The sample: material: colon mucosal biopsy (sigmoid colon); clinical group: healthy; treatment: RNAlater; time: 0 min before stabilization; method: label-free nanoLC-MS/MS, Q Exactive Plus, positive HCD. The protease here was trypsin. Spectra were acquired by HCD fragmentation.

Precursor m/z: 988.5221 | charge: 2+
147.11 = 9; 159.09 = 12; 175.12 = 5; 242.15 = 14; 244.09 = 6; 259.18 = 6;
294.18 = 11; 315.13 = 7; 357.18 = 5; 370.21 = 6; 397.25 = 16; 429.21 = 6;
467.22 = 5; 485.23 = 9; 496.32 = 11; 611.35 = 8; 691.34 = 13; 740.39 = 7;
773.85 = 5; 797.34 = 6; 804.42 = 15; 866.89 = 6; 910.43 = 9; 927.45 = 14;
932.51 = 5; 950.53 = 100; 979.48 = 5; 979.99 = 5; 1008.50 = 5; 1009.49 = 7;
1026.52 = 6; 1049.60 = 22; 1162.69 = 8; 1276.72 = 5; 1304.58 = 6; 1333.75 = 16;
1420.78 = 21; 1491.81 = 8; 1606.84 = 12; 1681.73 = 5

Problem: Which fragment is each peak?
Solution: y1 at 147.11 | y3 at 397.25 | y4 at 496.32 | y5 at 611.35 | y6 at 740.39 | y8 at 950.53 | y9 at 1049.60 | y10 at 1162.69 | y11 at 1276.72 | y12 at 1333.75 | y13 at 1420.78 | y14 at 1491.81 | y15 at 1606.84 | b3 at 242.15 | b4 at 370.21 | b5 at 485.23 | b10 at 927.45 | b11 at 1026.52 | y8-H2O at 932.51 | b5-H2O at 467.22 | b9-NH3 at 797.34 | b10-NH3 at 910.43 | b11-H2O at 1008.50 | b11-NH3 at 1009.49 | int. QD at 244.09 | int. QDA at 315.13 | int. LQD at 357.18

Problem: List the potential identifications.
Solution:
#1 AGLQDASGNLVPLEDVHIK: 0.99